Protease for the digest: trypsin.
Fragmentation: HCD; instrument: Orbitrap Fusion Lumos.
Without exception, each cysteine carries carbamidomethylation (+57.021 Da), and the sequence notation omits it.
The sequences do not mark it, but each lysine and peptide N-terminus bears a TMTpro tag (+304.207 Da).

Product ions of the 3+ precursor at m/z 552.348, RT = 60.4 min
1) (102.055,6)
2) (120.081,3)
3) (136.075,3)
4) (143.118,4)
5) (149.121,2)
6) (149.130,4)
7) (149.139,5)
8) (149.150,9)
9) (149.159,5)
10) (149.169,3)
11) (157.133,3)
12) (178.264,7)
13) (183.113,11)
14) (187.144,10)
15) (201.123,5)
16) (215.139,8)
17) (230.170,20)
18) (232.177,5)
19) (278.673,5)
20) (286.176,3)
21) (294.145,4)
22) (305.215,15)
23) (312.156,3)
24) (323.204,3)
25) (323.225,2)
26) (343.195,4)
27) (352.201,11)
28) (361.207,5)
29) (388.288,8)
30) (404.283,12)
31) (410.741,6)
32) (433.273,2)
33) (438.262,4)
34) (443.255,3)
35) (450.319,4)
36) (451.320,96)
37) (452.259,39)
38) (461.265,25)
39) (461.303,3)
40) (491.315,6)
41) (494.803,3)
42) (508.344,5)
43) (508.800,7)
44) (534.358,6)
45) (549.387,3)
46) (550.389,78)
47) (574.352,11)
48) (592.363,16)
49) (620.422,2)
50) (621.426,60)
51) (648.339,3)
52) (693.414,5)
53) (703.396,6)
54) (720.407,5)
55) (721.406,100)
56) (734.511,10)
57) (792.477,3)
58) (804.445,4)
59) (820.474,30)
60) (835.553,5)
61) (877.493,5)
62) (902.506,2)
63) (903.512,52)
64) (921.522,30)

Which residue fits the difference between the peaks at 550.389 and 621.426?
The residue mass of alanine (A) is 71.037, which matches the gap of 71.037.

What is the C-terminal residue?
That is lysine (K).

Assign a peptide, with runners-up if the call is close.
VSTEVTLAVK - very strong

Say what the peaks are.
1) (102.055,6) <Imm-E>
2) (120.081,3) <n/a>
3) (136.075,3) <n/a>
4) (143.118,4) <n/a>
5) (149.121,2) <n/a>
6) (149.130,4) <n/a>
7) (149.139,5) <n/a>
8) (149.150,9) <n/a>
9) (149.159,5) <n/a>
10) (149.169,3) <n/a>
11) (157.133,3) <n/a>
12) (178.264,7) <n/a>
13) (183.113,11) <int VT-H2O>
14) (187.144,10) <int TL-CO>
15) (201.123,5) <int VT>
16) (215.139,8) <int TL>
17) (230.170,20) <n/a>
18) (232.177,5) <n/a>
19) (278.673,5) <n/a>
20) (286.176,3) <int TLA>
21) (294.145,4) <n/a>
22) (305.215,15) <intact tag>
23) (312.156,3) <n/a>
24) (323.204,3) <n/a>
25) (323.225,2) <n/a>
26) (343.195,4) <n/a>
27) (352.201,11) <n/a>
28) (361.207,5) <n/a>
29) (388.288,8) <n/a>
30) (404.283,12) <b1>
31) (410.741,6) <n/a>
32) (433.273,2) <n/a>
33) (438.262,4) <n/a>
34) (443.255,3) <n/a>
35) (450.319,4) <n/a>
36) (451.320,96) <y1>
37) (452.259,39) <n/a>
38) (461.265,25) <n/a>
39) (461.303,3) <n/a>
40) (491.315,6) <b2>
41) (494.803,3) <n/a>
42) (508.344,5) <n/a>
43) (508.800,7) <n/a>
44) (534.358,6) <n/a>
45) (549.387,3) <n/a>
46) (550.389,78) <y2>
47) (574.352,11) <b3-H2O>
48) (592.363,16) <b3>
49) (620.422,2) <n/a>
50) (621.426,60) <y3>
51) (648.339,3) <n/a>
52) (693.414,5) <a4>
53) (703.396,6) <b4-H2O>
54) (720.407,5) <n/a>
55) (721.406,100) <b4>
56) (734.511,10) <y4>
57) (792.477,3) <a5>
58) (804.445,4) <n/a>
59) (820.474,30) <b5>
60) (835.553,5) <y5>
61) (877.493,5) <n/a>
62) (902.506,2) <n/a>
63) (903.512,52) <b6-H2O>
64) (921.522,30) <b6>

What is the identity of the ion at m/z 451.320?
The signal at m/z 451.320 corresponds to y1, namely the last residue (K), charge 1+.

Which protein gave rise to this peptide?
Phosphatidylinositol-3-phosphatase SAC1 (Sacm1l, Q9EP69), residues 36 to 45.

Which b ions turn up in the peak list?
b1, b2, b3, b4, b5 and b6.